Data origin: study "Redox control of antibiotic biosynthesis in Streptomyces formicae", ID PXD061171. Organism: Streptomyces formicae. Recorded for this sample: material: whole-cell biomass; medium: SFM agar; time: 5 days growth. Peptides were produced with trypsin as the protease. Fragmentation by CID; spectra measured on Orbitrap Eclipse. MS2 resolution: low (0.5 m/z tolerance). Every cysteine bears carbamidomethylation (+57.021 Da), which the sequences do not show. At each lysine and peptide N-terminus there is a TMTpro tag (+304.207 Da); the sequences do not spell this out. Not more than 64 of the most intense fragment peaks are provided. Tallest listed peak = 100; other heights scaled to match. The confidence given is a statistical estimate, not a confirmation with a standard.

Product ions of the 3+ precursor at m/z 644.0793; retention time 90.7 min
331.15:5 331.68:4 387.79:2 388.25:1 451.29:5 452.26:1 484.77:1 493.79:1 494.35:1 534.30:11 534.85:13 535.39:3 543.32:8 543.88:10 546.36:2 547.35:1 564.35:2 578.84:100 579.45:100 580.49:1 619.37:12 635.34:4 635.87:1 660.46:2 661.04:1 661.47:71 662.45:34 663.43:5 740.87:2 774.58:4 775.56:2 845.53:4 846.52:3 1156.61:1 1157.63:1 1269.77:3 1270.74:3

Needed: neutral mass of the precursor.
1929.216 Da, found by subtracting 1.00728 from the m/z and multiplying the difference by 3.

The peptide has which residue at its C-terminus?
K (lysine).

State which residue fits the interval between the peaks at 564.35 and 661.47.
Observed 97.12, residue mass 97.05, matched to proline (P).

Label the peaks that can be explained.
451.29 is y1, 564.35 is y2, 661.47 is y3, 331.15 is y3^2, 774.58 is y4, 845.53 is y5, 543.32 is b8^2, 578.84 is b9^2, 1269.77 is b10, 635.34 is b10^2, 534.30 is b8-H2O^2, 452.26 is y1 13C, 662.45 is y3 13C, 775.56 is y4 13C, 846.52 is y5 13C

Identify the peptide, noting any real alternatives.
ELVPAATVALPLK
Posterior probability: 99%

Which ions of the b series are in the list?
b8, b9 and b10.

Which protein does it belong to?
DUF5926 domain-containing protein (KY5_3971, A0A291QBA8), residues 72 to 84.